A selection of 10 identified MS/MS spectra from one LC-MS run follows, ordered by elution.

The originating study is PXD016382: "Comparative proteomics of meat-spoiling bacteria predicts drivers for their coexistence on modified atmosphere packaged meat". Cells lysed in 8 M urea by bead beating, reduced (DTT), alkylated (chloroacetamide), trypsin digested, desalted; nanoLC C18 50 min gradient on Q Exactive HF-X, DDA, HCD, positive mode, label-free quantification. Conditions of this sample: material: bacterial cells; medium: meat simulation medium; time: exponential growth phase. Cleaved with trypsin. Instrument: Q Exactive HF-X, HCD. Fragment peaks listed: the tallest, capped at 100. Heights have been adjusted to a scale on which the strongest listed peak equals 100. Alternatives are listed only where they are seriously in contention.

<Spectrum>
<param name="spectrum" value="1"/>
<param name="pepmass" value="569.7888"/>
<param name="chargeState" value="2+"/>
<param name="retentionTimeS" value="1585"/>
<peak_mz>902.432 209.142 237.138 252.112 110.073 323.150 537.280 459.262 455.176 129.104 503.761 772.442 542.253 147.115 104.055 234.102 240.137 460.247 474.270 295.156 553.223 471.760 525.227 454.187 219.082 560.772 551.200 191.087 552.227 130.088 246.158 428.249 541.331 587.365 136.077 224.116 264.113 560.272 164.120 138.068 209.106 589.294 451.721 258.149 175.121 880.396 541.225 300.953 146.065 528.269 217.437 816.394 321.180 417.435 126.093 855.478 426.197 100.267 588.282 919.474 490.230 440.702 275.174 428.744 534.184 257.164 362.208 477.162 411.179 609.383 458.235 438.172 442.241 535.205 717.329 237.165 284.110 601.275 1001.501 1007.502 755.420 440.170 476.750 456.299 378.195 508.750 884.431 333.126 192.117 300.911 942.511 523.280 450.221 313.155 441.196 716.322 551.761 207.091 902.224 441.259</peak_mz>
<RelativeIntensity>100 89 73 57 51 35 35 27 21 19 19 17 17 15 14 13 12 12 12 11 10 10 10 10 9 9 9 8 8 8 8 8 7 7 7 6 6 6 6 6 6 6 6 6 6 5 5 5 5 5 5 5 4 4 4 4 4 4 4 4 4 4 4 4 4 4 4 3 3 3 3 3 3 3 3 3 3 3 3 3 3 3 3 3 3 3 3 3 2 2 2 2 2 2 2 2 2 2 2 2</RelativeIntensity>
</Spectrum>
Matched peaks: 110.073 = imm H, 175.121 = y1, 209.142 = a2, 237.138 = b2, 246.158 = y2, 295.156 = y5++, 451.721 = y8++, 474.270 = y4, 560.772 = parent-H2O++, 589.294 = y5, 884.431 = y8-H2O, 902.432 = y8, 1001.501 = y9
Leading candidate: HVPTDDVEAR
Confidence in the match: highly likely, 90%
Not ruled out: none close
Theoretical neutral mass: 1137.5415 Da
Intensity explained: 37%
Bond coverage: 6 of 9

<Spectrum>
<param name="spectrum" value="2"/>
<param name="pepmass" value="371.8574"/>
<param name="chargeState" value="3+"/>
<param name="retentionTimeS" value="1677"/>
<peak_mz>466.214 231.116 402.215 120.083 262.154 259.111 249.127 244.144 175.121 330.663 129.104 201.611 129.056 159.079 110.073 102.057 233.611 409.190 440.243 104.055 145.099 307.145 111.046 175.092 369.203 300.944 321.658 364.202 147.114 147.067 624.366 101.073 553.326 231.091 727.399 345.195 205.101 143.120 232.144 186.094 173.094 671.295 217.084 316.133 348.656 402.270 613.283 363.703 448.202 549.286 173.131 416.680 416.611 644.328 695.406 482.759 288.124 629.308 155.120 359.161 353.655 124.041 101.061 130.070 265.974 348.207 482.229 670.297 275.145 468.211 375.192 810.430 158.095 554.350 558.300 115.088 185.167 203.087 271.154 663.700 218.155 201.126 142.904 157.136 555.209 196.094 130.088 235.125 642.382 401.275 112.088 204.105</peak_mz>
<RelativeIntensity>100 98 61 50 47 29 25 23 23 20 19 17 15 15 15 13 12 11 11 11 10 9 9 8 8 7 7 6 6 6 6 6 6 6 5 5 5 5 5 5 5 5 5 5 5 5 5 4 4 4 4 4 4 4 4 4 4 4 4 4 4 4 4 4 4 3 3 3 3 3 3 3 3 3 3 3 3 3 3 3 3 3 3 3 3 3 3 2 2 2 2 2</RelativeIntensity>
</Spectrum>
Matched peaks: 104.055 = imm M, 110.073 = imm H, 112.088 = imm R-NH3, 158.095 = y1-NH3, 175.092 = a2, 175.121 = y1, 203.087 = b2, 232.144 = y2, 348.207 = y7++, 369.203 = y3, 440.243 = y4, 482.759 = y10-H2O++, 553.326 = y5, 624.366 = y6, 695.406 = y7, 810.430 = y8
Leading candidate: MATDAAIAHGR
Confidence in the match: highly likely, 90%
Not ruled out: none close
Theoretical neutral mass: 1112.5397 Da
Intensity explained: 12%
Bond coverage: 9 of 10

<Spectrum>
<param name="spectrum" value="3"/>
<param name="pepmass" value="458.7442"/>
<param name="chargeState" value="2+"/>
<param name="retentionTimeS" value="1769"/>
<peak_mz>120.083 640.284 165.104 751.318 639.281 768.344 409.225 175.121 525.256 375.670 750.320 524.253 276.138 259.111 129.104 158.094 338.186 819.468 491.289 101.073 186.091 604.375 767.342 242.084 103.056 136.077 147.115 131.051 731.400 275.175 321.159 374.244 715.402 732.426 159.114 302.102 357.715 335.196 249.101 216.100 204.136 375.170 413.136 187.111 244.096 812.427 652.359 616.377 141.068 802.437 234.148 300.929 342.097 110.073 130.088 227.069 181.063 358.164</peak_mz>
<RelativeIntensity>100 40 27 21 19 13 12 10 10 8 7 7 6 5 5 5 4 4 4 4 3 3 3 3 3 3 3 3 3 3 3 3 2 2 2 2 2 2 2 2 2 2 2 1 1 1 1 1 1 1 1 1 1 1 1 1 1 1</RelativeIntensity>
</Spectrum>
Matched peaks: 129.104 = y1-H2O, 130.088 = y1-NH3, 147.115 = y1, 158.094 = a2, 186.091 = b2, 187.111 = y2-NH3, 204.136 = y2, 275.175 = y3, 374.244 = y4, 413.136 = b4-NH3, 616.377 = y6, 731.400 = y7, 802.437 = y8
Leading candidate: NADEIVAGK
Confidence in the match: highly likely, 90%
Not ruled out: none close
Theoretical neutral mass: 915.4662 Da
Intensity explained: 9%
Bond coverage: 7 of 8
Probable co-eluting peptide: FQDDAYR (2+), giving 175.121 = y1, 276.138 = b2, 338.186 = y2, 409.225 = y3, 524.253 = y4, 639.281 = y5, 767.342 = y6

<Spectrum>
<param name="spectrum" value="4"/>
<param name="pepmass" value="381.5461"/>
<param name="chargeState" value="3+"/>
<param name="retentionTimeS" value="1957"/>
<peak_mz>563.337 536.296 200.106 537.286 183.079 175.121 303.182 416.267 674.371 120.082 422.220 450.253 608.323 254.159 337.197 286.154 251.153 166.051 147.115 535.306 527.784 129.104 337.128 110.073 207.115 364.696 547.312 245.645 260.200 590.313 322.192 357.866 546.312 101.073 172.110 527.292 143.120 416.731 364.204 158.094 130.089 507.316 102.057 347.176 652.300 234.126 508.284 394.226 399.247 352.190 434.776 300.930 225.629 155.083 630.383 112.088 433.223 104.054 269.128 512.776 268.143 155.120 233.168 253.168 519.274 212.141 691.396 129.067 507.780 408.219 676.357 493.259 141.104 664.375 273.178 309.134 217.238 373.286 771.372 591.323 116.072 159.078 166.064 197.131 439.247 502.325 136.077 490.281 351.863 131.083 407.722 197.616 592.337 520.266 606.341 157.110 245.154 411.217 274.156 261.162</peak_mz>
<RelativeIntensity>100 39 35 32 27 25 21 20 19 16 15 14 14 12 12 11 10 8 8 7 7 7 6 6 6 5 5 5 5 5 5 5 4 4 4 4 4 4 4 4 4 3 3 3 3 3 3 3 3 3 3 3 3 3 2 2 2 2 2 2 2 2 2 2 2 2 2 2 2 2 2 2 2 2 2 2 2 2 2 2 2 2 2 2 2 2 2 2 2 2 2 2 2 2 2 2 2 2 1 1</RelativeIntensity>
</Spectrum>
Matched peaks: 101.073 = imm Q, 110.073 = imm H, 112.088 = imm R-NH3, 120.082 = imm F, 157.110 = y1-H2O, 158.094 = y1-NH3, 175.121 = y1, 225.629 = y3++, 251.153 = b2, 286.154 = y2-NH3, 303.182 = y2, 309.134 = int. HNG, 394.226 = a4, 422.220 = b4, 433.223 = y3-NH3, 450.253 = y3, 519.274 = y4-H2O, 535.306 = b5, 537.286 = y4, 590.313 = y5-H2O, 606.341 = b6, 608.323 = y5
Leading candidate: IHNGIASFQR
Confidence in the match: almost certain, 99%
Not ruled out: none close
Theoretical neutral mass: 1141.5992 Da
Intensity explained: 30%
Bond coverage: 7 of 9

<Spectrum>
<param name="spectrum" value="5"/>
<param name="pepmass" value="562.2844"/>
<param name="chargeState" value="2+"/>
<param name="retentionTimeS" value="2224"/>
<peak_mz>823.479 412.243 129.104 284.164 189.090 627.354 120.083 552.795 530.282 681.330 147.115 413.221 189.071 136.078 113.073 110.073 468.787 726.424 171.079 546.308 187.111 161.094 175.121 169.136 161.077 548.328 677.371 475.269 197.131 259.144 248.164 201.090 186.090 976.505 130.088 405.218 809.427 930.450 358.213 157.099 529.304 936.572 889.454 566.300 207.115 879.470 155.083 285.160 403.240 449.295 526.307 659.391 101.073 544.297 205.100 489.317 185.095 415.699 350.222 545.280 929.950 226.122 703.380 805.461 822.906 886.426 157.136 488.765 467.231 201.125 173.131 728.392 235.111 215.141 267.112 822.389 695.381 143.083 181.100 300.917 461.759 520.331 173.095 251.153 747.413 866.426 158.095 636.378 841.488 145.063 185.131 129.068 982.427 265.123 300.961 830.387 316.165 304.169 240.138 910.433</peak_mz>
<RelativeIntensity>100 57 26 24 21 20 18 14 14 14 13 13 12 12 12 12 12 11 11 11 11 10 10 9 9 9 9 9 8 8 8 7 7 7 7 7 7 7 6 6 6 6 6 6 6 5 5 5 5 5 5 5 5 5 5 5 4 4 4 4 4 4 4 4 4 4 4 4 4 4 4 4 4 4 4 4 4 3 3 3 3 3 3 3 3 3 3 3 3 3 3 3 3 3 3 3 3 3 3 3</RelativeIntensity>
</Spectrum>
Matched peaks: 101.073 = imm Q, 120.083 = imm F, 129.104 = y1-H2O, 130.088 = y1-NH3, 147.115 = y1, 181.100 = b2-CH4SO, 248.164 = y2, 358.213 = y3-H2O, 488.765 = y8++, 530.282 = parent-CH4SO++, 636.378 = y5, 747.413 = y6-NH3, 879.470 = y7
Leading candidate: M(+15.99)PDQFLQTK
Confidence in the match: highly likely, 90%
Not ruled out: none close
Theoretical neutral mass: 1122.5379 Da
Intensity explained: 14%
Bond coverage: 5 of 8
Probable co-eluting peptide: TSLPVTLHEK (2+), giving 189.090 = b2, 413.221 = y3, 526.307 = y4, 627.354 = y5, 726.424 = y6, 823.479 = y7

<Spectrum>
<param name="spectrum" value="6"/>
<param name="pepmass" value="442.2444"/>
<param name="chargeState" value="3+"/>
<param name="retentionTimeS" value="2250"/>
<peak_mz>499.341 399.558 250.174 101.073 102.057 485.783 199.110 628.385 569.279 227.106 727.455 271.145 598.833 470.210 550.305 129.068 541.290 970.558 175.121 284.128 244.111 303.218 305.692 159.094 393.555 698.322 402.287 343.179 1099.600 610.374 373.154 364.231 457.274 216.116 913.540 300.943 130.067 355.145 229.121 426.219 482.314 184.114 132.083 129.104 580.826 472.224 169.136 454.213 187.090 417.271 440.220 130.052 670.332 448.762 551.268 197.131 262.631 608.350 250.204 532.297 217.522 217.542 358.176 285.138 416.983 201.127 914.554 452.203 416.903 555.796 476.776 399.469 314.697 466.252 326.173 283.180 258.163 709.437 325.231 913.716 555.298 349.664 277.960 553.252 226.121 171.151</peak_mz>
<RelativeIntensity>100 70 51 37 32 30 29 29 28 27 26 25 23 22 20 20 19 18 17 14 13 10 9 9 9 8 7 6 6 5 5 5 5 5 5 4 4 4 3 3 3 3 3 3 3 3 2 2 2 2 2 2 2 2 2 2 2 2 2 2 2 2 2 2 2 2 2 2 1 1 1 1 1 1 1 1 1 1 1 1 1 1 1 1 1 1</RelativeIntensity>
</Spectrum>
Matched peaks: 101.073 = a2, 102.057 = imm E, 129.068 = b2, 159.094 = imm W, 169.136 = int. PV-CO, 175.121 = y1, 197.131 = int. PV, 199.110 = int. PE-CO, 201.127 = int. VE-CO, 216.116 = int. GW-CO, 226.121 = b3, 227.106 = int. PE, 229.121 = int. VE, 244.111 = int. GW, 250.174 = y4++, 284.128 = int. PEG, 303.218 = y2, 305.692 = y5-H2O++, 314.697 = y5++, 326.173 = int. VEP, 343.179 = int. GWV, 355.145 = int. EGW-H2O, 364.231 = y6++, 373.154 = int. EGW, 399.558 = y10+++, 402.287 = y3, 448.762 = y7-NH3++, 457.274 = y7++, 470.210 = int. PEGW, 472.224 = int. EGWV, 476.776 = y8-H2O++, 482.314 = y4-NH3, 485.783 = y8++, 499.341 = y4, 550.305 = y9++, 569.279 = int. PEGWV, 598.833 = y10++, 610.374 = y5-H2O, 628.385 = y5, 698.322 = int. PEGWVE, 709.437 = y6-H2O, 727.455 = y6, 913.540 = y7, 970.558 = y8, 1099.600 = y9
Leading candidate: GAPEGWVEPVKR
Confidence in the match: almost certain, 99%
Not ruled out: none close
Theoretical neutral mass: 1323.6935 Da
Intensity explained: 85%
Bond coverage: 10 of 11
Protein match: Large ribosomal subunit protein uL16 (rplP, A0AB35G080)

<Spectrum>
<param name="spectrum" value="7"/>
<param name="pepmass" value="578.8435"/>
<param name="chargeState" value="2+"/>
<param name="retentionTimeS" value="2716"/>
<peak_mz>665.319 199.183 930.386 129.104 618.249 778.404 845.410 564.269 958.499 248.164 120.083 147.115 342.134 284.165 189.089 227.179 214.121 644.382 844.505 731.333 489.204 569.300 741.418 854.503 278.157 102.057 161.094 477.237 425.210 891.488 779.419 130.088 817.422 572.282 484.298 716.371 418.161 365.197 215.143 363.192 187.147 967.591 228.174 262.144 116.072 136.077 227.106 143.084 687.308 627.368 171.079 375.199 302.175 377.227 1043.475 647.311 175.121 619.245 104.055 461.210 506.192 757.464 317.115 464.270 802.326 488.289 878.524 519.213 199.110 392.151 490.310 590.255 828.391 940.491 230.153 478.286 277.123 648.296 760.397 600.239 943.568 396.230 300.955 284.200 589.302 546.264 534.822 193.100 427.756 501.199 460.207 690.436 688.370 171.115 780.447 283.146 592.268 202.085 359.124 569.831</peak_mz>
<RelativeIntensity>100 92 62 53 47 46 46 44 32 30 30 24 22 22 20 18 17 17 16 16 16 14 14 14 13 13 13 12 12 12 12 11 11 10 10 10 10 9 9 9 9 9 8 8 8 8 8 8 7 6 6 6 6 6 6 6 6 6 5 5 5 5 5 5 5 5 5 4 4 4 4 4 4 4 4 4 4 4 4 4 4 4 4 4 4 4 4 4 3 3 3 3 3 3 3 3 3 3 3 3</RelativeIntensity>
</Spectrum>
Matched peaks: 129.104 = y1-H2O, 130.088 = y1-NH3, 147.115 = y1, 214.121 = b3, 375.199 = y4, 488.289 = y5, 644.382 = y7, 757.464 = y8, 844.505 = y9, 878.524 = b10-H2O, 943.568 = y10
Leading candidate: GGVVSIGVINGGK
Confidence in the match: highly likely, 90%
Not ruled out: STLLNHLVMK picked at isotope +1 (less likely, 5%)
The fragments do not clearly separate these candidates.
Theoretical neutral mass: 1155.6612 Da
Intensity explained: 13%
Bond coverage: 7 of 12
Probable co-eluting peptide: KVPEDFEIITSNDTK (3+), giving 228.174 = b2, 248.164 = y2, 363.192 = y3, 477.237 = y4, 564.269 = y5, 569.300 = b5, 665.319 = y6, 716.371 = b6, 778.404 = y7, 845.410 = b7, 891.488 = y8, 958.499 = b8

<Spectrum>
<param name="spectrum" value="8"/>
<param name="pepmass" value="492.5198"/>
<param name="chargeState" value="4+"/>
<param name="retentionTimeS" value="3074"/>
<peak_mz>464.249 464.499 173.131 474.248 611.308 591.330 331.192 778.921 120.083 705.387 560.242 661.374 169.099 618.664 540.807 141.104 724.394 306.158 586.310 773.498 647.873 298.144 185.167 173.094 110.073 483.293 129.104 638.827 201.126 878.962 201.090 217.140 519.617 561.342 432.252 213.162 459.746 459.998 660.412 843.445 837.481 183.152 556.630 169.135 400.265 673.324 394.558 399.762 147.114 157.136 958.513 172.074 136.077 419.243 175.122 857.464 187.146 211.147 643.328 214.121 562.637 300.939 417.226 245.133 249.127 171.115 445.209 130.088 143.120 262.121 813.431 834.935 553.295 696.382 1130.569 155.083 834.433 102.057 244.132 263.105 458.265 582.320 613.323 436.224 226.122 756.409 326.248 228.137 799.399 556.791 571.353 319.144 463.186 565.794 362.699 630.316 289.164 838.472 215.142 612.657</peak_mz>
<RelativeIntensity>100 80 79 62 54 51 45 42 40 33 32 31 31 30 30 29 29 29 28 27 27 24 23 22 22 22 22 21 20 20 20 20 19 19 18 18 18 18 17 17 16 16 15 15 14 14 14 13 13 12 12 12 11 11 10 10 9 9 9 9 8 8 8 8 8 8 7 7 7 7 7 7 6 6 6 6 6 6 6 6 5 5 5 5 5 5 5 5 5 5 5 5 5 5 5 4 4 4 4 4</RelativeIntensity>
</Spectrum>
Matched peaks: 102.057 = imm E, 110.073 = imm H, 120.083 = imm F, 141.104 = int. PA-CO, 169.099 = int. PA, 173.094 = int. AE-CO, 175.122 = y1, 183.152 = a2, 187.146 = int. LT-CO, 201.090 = int. AE, 211.147 = b2, 215.142 = int. LT, 244.132 = int. DK, 263.105 = int. FD, 289.164 = y2, 298.144 = int. PAE, 306.158 = y5++, 362.699 = y6++, 394.558 = y10+++, 417.226 = y3, 419.243 = y7++, 432.252 = y11+++, 458.265 = int. LTDK, 463.186 = int. AEFD, 464.249 = y16++++, 464.499 = y16++++ iso1, 474.248 = y4, 483.293 = y8++, 519.617 = y13+++, 540.807 = y9++, 556.791 = b10-H2O++, 560.242 = int. PAEFD, 562.637 = y14+++, 565.794 = b10++, 582.320 = y10-H2O++, 586.310 = y15+++, 591.330 = y10++, 611.308 = y5, 618.664 = y16+++, 647.873 = y11++, 673.324 = b6, 696.382 = y12-H2O++, 705.387 = y12++, 724.394 = y6, 778.921 = y13++, 834.433 = y14-H2O++, 834.935 = y14-NH3++, 837.481 = y7, 843.445 = y14++, 878.962 = y15++
Leading candidate: LPAEFDLTDKLIHGQNR
Confidence in the match: almost certain, 99%
Not ruled out: none close
Theoretical neutral mass: 1966.0272 Da
Intensity explained: 62%
Bond coverage: 16 of 16

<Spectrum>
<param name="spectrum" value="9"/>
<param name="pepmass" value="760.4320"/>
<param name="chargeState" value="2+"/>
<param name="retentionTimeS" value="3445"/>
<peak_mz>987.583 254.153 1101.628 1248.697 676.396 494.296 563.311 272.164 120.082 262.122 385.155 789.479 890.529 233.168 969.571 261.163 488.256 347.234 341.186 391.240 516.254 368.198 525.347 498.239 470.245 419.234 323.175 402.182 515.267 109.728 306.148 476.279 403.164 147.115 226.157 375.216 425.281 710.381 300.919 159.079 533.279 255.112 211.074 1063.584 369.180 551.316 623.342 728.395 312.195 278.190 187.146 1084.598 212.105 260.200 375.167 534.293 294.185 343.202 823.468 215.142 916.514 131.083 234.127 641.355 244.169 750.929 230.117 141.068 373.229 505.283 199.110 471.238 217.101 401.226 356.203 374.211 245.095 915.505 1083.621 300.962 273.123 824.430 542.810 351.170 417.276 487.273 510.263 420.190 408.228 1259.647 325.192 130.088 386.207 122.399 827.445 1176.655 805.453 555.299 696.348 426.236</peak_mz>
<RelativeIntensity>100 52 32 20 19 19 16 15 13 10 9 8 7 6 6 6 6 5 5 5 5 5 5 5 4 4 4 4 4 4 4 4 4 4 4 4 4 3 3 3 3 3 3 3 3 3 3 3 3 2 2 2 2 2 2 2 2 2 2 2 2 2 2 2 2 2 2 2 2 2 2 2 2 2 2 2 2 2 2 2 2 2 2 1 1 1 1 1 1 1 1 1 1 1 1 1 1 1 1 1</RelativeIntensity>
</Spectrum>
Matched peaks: 120.082 = imm F, 130.088 = y1-NH3, 131.083 = a2, 141.068 = b2-H2O, 147.115 = y1, 159.079 = b2, 187.146 = int. TI-CO, 199.110 = int. PT, 212.105 = int. NP, 215.142 = int. TI, 233.168 = int. IF-CO, 234.127 = int. FN-CO, 244.169 = a3, 254.153 = b3-H2O, 260.200 = y2, 261.163 = int. IF, 262.122 = int. FN, 272.164 = b3, 294.185 = int. PTI-H2O, 312.195 = int. PTI, 347.234 = y3, 391.240 = a4, 401.226 = b4-H2O, 419.234 = b4, 425.281 = int. PTII, 476.279 = y4, 494.296 = y9++, 505.283 = a5, 515.267 = b5-H2O, 516.254 = b5-NH3, 533.279 = b5, 542.810 = y10-NH3++, 551.316 = y10++, 563.311 = y5, 641.355 = int. PTIISE, 676.396 = y6, 789.479 = y7, 827.445 = b8-NH3, 890.529 = y8, 969.571 = y9-H2O, 987.583 = y9, 1083.621 = y10-H2O, 1084.598 = y10-NH3, 1101.628 = y10, 1248.697 = y11
Leading candidate: GTIFNPTIISESIK
Confidence in the match: almost certain, 99%
Not ruled out: none close
Theoretical neutral mass: 1518.8294 Da
Intensity explained: 74%
Bond coverage: 12 of 13

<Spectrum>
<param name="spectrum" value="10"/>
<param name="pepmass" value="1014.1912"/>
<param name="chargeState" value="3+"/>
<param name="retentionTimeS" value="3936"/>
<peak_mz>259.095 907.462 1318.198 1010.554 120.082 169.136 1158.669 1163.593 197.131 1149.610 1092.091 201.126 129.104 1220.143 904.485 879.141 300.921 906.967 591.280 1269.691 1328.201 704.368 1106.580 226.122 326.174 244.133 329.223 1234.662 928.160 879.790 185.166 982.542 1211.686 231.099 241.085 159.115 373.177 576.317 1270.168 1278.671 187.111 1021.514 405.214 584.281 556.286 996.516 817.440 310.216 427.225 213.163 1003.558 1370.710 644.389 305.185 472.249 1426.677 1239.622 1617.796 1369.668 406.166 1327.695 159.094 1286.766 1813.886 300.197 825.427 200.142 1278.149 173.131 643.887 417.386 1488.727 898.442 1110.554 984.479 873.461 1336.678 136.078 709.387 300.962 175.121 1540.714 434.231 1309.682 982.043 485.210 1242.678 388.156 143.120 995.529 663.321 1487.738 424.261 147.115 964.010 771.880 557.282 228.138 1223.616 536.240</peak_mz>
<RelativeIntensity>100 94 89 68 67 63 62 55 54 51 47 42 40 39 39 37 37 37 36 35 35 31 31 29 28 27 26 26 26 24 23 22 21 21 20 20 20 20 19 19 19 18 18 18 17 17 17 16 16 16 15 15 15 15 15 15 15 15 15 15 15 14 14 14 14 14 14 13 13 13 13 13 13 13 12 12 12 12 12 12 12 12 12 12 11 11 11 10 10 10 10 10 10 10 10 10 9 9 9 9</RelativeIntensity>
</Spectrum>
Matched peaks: 120.082 = imm F, 129.104 = y1-H2O, 147.115 = y1, 187.111 = y2-NH3, 231.099 = a2, 241.085 = b2-H2O, 244.133 = y3-NH3, 259.095 = b2, 300.197 = int. VSI, 310.216 = int. PVL, 388.156 = b3-H2O, 405.214 = y5, 406.166 = b3, 424.261 = int. PVLN, 485.210 = b4-H2O, 584.281 = b5-H2O, 591.280 = y7, 704.368 = y8, 817.440 = y9, 879.141 = y26+++, 898.442 = y18-H2O++, 904.485 = y10, 907.462 = y18++, 928.160 = y27+++, 964.010 = y19++, 1003.558 = y11, 1021.514 = y20++, 1106.580 = y22++, 1163.593 = y23++, 1220.143 = y24++, 1269.691 = y25++, 1309.682 = y26-NH3++, 1318.198 = y26++, 1336.678 = y14, 1813.886 = y18
Leading candidate: EEFPVLNGIDLSFDKGEFVSILGESGGGK
Confidence in the match: almost certain, 99%
Not ruled out: none close
Theoretical neutral mass: 3039.5077 Da
Intensity explained: 44%
Bond coverage: 17 of 28